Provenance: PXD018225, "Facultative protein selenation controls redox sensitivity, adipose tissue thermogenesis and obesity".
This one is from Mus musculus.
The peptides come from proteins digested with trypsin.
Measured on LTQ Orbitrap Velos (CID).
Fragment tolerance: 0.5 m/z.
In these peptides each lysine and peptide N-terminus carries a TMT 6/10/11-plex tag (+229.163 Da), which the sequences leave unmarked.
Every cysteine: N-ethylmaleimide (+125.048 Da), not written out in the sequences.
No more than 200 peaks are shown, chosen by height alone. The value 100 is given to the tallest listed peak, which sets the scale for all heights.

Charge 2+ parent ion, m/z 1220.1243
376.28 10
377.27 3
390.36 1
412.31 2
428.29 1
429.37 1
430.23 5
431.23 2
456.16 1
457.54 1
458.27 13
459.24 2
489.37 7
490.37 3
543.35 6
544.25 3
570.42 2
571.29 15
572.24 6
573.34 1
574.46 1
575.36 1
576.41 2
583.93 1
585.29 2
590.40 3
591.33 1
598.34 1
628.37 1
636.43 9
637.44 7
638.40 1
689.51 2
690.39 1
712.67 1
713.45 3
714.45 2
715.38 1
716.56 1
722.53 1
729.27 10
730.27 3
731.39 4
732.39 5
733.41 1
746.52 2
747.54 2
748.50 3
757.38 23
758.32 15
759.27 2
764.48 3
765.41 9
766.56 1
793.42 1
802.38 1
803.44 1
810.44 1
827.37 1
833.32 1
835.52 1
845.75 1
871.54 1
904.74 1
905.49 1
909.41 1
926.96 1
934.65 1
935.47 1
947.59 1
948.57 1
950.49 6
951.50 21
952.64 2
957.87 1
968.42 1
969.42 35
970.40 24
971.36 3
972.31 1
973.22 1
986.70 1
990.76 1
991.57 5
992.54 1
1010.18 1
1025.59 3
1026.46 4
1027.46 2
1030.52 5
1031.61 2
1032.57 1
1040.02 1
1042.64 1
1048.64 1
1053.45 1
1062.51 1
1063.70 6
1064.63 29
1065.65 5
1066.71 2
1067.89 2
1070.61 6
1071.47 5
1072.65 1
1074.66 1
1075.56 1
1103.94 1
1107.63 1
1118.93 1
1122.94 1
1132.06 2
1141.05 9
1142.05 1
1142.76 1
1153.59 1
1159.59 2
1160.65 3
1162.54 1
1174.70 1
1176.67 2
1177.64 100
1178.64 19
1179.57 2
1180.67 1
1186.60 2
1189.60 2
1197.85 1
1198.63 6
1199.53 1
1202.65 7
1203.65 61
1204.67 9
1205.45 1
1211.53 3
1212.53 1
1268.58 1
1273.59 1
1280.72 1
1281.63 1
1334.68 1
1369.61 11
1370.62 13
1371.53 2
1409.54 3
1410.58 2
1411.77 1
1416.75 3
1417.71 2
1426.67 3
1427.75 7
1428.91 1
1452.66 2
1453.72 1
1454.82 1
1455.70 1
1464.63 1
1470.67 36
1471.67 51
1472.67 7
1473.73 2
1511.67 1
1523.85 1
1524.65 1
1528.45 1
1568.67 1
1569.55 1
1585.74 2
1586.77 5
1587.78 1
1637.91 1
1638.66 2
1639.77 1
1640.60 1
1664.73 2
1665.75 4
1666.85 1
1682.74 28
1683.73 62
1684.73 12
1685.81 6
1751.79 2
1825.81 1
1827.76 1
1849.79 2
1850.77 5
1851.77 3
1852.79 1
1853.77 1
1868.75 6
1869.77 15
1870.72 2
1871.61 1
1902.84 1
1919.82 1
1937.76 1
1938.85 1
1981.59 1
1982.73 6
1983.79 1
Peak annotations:
1470.67	y13
969.42	b5
1682.74	y15
970.40	b5 iso1
757.38	b3
951.50	b5-18
571.29	b2
458.27	b1
1369.61	y12
729.27	a3
1070.61	b6
543.35	a2
430.23	a1
1071.47	b6 iso1
1030.52	y9
991.57	y17^2
1665.75	y15-17
590.40	y6
1409.54	b9
1410.58	b9 iso1
952.64	b5-18 iso1
459.24	b1 iso1
1585.74	y14
1031.61	y9 iso1
1666.85	y15-17 iso1
591.33	y6 iso1
Top candidate: CIWPDTPLECIVSLGTGR
Estimated confidence: 0.99
Other contenders: n/a
Modifications: only the fixed ones | Formula: C106[13C]4H172N25[15N]O32S2 | Precursor mass error: +6.7 ppm | Explained intensity: 28% | Bond coverage: 8 of 17 | Precursor neutral mass: 2438.234 Da | Order not shown by the fragments: P7-E9, C10-V12, S13-R18